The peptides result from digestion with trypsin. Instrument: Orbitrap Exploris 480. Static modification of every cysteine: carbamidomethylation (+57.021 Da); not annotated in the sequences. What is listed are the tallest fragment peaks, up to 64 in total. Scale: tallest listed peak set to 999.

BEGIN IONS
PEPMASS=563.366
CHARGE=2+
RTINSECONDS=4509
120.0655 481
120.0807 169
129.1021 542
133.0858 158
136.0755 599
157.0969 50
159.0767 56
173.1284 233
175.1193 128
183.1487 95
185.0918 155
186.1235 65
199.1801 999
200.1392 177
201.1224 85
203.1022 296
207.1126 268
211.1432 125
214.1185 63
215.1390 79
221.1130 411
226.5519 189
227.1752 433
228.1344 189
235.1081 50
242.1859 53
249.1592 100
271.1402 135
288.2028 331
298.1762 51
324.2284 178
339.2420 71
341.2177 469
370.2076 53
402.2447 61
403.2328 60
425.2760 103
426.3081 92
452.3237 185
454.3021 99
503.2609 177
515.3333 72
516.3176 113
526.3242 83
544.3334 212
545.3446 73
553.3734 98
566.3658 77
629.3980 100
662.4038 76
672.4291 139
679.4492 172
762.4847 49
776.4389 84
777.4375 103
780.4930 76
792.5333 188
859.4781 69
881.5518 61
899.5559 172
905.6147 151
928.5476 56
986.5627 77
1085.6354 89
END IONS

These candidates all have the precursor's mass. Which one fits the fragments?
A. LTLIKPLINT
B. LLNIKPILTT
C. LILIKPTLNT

B. Matched ions (b and y): 2 for A, 11 for B and 3 for C.

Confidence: secure
Assigned peaks:
199.1801 → a2
120.0655 → y1
341.2177 → b3
227.1752 → b2
221.1130 → y2
203.1022 → y2-H2O
544.3334 → y5
228.1344 → internal LN
792.5333 → b7
452.3237 → internal IKPI
324.2284 → internal PIL
200.1392 → internal LN-CO
679.4492 → b6
899.5559 → y8
905.6147 → b8
672.4291 → y6
211.1432 → internal PI
425.2760 → internal PILT
454.3021 → b4
183.1487 → internal PI-CO
426.3081 → a4
526.3242 → y5-H2O
215.1390 → internal LT
881.5518 → y8-H2O
242.1859 → internal IK